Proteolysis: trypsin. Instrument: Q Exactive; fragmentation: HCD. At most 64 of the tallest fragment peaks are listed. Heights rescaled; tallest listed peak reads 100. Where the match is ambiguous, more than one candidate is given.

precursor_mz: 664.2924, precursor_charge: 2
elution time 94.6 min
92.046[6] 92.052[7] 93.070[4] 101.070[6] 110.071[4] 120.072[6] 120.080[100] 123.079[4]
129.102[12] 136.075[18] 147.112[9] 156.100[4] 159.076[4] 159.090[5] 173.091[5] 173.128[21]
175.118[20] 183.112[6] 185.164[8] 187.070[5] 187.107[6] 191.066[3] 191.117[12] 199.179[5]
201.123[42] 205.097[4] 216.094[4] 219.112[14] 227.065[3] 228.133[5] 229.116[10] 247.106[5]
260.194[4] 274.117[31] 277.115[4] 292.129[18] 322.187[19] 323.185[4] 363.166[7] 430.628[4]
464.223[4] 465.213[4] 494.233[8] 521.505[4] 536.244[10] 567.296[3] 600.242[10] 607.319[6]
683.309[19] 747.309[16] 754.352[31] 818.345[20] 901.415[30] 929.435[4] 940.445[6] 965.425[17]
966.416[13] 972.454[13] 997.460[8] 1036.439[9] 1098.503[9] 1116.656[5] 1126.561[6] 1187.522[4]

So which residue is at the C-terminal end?
R, arginine.

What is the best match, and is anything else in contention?
#1 GSFAFAFYM[+15.9949]DR | 0.99

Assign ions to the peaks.
175.12 y(1) | 600.24 y(4) | 747.31 y(5) | 818.35 y(6) | 965.43 y(7) | 1036.44 y(8) | 292.13 b(3) | 363.17 b(4) | 536.24 y(4)-CH4SO | 683.31 y(5)-CH4SO | 754.35 y(6)-CH4SO | 901.42 y(7)-CH4SO | 972.45 y(8)-CH4SO | 274.12 b(3)-H2O | 120.08 F immonium | 136.08 Y immonium

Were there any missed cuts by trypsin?
No missed sites.